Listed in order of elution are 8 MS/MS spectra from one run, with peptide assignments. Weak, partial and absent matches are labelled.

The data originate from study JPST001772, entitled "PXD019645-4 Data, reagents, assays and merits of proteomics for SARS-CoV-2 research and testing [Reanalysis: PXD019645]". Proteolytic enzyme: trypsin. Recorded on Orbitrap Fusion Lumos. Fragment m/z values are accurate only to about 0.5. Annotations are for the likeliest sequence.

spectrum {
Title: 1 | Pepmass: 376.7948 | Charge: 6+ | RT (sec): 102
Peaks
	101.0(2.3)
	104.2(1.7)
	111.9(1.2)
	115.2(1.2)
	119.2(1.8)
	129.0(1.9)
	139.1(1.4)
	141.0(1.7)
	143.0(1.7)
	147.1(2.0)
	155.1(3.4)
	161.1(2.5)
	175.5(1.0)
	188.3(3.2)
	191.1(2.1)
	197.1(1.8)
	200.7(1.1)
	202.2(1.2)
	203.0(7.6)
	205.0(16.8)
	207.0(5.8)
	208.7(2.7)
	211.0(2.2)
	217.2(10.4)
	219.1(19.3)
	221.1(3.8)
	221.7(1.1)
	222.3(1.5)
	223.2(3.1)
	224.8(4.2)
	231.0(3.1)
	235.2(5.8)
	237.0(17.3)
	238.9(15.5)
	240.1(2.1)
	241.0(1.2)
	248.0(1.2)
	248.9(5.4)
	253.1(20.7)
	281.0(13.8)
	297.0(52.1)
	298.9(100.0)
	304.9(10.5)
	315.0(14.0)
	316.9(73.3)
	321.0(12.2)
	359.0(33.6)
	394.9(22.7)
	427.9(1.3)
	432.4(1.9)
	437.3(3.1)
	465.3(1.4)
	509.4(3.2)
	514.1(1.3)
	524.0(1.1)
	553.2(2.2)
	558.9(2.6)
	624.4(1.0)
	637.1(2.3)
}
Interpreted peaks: none made
Plausible peptides: not identified

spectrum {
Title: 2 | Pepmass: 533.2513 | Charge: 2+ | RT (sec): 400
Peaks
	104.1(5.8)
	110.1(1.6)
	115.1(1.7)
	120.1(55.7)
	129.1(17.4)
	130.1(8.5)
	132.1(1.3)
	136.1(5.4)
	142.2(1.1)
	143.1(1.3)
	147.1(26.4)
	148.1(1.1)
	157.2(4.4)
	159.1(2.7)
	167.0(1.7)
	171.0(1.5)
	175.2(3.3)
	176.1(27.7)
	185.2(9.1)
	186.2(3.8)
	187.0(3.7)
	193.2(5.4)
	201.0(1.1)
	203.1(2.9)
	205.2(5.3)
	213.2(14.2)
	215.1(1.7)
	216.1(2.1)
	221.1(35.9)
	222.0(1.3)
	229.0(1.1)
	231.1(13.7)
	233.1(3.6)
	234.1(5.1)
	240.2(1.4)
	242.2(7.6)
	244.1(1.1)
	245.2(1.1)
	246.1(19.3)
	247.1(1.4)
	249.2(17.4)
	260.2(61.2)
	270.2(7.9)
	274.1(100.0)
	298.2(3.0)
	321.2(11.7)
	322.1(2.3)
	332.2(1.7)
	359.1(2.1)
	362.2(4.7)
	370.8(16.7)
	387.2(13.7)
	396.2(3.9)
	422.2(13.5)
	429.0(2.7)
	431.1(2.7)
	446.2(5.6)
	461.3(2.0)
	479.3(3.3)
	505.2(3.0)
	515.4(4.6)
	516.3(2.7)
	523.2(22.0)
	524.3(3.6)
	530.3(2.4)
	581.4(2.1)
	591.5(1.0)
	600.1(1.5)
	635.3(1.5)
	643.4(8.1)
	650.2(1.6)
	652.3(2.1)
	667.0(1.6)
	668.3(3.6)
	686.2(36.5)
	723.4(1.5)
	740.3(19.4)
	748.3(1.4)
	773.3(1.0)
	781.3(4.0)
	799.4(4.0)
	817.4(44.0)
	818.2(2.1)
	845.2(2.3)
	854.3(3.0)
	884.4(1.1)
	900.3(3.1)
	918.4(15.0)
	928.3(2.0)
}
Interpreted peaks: y1 +K at 147.1 | y2 +S at 234.1 | y3 +S at 321.2 | y4 +T at 422.2 | y5 +T at 523.2 | y6 +Y at 686.2 | y7 +M at 817.4 | y8 +T at 918.4 | b2 +FT at 249.2 | y1-H2O at 129.1 | y2-H2O at 216.1 | y6-H2O at 668.3 | y7-H2O at 799.4 | b2-H2O at 231.1 | b3-H2O at 362.2 | a2 at 221.1 | imm M at 104.1 | imm Y at 136.1 | y7 M+1 at 818.2
Plausible peptides:
#1 FTMYTTSSK (99%)
Theoretical neutral mass: 1064.4848 Da | Bonds covered: 8 of 8 | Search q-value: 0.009 | Order not fixed by the main ion series: none

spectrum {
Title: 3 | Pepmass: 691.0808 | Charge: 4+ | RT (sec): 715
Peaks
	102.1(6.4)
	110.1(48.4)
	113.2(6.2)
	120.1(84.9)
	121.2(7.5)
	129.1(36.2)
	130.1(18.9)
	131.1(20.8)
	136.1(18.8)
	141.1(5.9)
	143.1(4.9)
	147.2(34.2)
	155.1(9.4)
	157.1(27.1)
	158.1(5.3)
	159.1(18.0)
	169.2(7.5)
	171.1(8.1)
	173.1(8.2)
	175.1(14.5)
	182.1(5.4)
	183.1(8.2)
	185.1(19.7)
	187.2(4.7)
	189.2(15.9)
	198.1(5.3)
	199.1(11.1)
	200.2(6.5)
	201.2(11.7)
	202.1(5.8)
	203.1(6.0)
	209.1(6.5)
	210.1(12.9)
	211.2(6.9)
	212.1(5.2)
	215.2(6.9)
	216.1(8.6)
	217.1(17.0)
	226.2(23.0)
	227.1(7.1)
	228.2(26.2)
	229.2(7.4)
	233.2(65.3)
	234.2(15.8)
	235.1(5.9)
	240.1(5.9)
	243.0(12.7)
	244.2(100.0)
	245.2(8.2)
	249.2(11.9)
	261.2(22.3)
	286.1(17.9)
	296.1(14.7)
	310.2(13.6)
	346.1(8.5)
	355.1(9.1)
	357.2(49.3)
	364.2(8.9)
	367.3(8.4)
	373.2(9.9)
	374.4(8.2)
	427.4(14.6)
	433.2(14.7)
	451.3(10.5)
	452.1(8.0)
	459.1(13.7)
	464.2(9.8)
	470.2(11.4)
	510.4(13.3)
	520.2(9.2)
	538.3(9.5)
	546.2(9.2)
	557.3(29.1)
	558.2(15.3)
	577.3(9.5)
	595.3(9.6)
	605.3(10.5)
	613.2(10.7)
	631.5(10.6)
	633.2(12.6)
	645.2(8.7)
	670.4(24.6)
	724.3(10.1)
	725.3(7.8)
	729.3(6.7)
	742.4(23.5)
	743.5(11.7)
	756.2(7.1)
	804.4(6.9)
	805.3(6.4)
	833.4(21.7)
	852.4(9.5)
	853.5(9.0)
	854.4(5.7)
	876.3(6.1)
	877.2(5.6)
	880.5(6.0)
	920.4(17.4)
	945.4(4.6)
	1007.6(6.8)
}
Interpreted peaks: y1 +K at 147.2 | y4 +NTA at 433.2 | b10++ at 577.3 | b13++ +NSE at 742.4 | y1-H2O or b2++ at 129.1 | imm H at 110.1 | imm F at 120.1 | imm Y at 136.1
Plausible peptides:
#1 KKYPTSVHDPNSEYM(+15.99)FM(+15.99)AAVNTAK (65%)
#2 something unlisted (35%)

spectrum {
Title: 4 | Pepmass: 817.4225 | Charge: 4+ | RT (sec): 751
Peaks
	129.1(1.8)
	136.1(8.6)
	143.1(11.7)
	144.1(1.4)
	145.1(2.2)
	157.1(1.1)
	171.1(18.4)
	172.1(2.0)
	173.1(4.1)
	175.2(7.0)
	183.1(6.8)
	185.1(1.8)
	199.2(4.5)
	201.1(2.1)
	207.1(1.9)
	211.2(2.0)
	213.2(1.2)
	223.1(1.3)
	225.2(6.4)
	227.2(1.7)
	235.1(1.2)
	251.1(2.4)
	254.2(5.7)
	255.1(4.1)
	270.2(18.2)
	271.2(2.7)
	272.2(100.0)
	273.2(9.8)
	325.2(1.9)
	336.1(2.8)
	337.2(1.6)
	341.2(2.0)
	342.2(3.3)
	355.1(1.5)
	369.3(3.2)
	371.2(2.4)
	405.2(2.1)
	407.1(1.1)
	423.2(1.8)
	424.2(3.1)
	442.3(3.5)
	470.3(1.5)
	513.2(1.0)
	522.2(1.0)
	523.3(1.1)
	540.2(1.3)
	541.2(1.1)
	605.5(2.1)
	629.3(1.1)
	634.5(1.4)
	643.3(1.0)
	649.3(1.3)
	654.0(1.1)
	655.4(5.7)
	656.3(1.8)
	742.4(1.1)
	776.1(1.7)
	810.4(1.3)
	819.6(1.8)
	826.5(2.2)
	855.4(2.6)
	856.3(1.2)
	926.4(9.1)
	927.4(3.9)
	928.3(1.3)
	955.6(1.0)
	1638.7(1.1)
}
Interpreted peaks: y6++ at 272.2 | b7 at 655.4 | y4-NH3 at 371.2 | b7 M+1 at 656.3
Plausible peptides:
#1 QGSMGPPGTPGPKGDTGPKGGVGAPGIQGSPGPAGLK (70%)
#2 something unlisted (30%)

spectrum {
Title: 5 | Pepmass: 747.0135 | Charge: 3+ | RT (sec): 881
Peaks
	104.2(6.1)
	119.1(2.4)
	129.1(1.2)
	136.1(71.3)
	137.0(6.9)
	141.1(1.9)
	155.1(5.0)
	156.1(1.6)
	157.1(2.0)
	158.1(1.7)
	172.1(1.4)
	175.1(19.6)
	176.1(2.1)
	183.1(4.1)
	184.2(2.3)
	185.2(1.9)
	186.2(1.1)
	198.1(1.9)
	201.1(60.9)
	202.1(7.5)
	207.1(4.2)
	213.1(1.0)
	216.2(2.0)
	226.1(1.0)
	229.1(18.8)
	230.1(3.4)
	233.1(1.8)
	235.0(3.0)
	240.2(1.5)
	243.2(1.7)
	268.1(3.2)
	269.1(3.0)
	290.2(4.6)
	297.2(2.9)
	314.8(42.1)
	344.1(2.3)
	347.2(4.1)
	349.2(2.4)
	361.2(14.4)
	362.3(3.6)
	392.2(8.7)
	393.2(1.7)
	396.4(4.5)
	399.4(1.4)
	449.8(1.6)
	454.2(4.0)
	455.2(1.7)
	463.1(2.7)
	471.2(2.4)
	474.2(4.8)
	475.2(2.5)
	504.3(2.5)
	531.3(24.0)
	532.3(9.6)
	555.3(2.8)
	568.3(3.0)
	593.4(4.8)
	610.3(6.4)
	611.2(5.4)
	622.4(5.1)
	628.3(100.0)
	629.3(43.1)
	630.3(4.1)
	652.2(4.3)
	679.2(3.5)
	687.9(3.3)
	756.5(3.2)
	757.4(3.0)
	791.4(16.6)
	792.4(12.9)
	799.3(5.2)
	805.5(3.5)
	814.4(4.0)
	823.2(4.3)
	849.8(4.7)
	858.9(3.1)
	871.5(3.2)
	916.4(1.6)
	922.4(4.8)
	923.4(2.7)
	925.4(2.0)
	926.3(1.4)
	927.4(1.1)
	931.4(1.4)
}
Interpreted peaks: none made
Plausible peptides: unidentified

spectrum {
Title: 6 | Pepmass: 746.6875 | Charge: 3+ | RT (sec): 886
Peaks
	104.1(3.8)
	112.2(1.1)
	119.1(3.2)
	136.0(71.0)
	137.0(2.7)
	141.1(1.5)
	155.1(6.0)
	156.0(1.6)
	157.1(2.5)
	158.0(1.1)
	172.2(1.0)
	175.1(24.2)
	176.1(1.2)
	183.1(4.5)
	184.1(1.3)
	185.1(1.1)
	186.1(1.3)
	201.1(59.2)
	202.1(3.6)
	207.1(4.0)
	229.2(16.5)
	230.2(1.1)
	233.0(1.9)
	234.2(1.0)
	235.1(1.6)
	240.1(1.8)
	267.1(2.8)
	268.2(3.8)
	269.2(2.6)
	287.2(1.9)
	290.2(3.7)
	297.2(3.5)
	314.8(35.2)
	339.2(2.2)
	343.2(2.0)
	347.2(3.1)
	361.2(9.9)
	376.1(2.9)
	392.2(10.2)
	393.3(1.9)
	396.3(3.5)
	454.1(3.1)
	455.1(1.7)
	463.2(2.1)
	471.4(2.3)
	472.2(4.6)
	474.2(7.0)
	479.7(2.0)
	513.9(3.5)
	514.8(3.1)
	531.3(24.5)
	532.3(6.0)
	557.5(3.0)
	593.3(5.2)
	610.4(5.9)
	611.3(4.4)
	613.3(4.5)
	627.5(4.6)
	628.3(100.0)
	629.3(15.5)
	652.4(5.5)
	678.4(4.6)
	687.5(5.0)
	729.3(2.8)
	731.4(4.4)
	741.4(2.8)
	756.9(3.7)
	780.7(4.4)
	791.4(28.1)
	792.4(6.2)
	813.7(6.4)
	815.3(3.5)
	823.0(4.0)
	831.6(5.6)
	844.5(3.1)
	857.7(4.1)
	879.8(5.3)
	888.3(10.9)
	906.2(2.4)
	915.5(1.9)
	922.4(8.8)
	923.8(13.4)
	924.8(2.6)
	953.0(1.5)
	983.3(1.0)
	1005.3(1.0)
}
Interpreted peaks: none made
Plausible peptides: unknown

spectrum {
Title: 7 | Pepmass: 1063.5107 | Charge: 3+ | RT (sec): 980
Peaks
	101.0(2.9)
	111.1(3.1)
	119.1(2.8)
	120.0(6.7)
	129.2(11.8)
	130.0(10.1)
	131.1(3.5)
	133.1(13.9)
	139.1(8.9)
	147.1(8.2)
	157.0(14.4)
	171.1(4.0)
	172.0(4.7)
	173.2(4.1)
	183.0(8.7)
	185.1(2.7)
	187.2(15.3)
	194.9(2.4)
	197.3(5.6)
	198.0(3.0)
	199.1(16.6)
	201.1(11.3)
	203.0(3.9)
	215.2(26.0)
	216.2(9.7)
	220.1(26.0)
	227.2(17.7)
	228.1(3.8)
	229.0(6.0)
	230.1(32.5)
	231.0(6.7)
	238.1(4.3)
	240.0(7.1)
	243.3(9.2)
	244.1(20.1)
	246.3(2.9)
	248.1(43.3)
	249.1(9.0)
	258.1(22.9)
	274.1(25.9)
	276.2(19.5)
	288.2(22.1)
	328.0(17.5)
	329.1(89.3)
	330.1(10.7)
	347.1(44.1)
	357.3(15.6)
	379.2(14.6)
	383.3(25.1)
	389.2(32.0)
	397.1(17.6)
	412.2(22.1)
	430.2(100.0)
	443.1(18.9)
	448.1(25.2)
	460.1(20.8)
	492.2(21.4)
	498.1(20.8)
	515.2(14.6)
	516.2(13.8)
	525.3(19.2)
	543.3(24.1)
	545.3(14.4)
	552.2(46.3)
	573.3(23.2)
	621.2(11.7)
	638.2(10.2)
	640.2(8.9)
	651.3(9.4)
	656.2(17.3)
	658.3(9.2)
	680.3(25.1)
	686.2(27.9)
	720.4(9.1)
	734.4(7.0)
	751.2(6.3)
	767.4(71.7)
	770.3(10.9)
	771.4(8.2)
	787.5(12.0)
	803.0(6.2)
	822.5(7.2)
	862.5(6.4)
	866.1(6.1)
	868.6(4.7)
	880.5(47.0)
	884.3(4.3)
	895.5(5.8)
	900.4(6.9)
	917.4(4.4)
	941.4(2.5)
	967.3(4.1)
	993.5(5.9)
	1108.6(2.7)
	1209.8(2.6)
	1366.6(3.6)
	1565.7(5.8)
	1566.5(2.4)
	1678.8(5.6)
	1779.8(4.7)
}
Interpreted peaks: none made
Plausible peptides: no reliable match

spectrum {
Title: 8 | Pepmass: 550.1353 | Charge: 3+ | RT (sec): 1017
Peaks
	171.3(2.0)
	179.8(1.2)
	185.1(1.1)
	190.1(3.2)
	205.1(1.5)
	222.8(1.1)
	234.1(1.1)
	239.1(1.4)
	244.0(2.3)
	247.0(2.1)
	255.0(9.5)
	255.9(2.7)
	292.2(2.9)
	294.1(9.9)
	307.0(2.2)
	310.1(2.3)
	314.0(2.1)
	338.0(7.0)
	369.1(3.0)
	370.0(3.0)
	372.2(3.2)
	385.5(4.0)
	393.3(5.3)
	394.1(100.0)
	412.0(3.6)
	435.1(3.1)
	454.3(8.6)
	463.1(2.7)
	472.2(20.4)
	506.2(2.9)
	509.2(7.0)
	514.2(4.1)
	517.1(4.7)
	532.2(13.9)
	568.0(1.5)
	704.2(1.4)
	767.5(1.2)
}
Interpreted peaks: none made
Plausible peptides: no reliable match